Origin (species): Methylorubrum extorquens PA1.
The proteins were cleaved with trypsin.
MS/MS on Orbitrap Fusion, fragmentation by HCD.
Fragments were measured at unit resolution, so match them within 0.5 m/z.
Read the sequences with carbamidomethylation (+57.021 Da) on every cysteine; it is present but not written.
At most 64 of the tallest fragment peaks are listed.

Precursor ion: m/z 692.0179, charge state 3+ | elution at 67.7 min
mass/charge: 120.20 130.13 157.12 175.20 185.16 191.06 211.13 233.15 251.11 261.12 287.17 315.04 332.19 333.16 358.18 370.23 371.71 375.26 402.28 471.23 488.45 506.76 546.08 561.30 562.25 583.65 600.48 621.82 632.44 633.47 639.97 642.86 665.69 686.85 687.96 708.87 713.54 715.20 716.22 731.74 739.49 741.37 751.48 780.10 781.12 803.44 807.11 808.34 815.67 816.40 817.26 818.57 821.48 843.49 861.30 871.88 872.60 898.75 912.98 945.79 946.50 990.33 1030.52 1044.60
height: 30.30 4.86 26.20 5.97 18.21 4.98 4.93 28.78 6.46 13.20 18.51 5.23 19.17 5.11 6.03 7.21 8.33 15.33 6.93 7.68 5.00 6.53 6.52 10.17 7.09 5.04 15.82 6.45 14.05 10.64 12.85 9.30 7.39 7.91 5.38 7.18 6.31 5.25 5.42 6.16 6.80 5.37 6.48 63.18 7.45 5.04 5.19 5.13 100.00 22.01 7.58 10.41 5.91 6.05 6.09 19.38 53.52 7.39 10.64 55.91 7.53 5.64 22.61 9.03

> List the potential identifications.
ALFLAGERADPDSVAWAER - near certain, 99%

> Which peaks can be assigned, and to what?
120.20 imm(F), 157.12 a(2)+ or y(1)-H2O+, 175.20 y(1)+, 185.16 b(2)+, 287.17 y(2)-NH3+ or b(6)++, 332.19 b(3)+, 358.18 y(3)-NH3+, 375.26 y(3)+, 561.30 y(4)+, 632.44 y(5)+, 686.85 y(12)++, 751.48 y(13)++, 780.10 y(14)++, 815.67 y(15)++, 818.57 y(7)+, 871.88 y(16)++, 945.79 y(17)++, 1030.52 y(9)+, 1044.60 b(10)+

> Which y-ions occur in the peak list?
y1, y3, y4, y5, y7, y9, y12, y13, y14, y15, y16 and y17.

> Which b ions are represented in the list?
b2, b3 and b10.

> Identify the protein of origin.
Propionyl-CoA synthetase (KEC54_11260, A0AAX3WKD4), residues 374 to 392 (shared; other genes: 2).

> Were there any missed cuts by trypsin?
The number of missed sites is 1: after R8.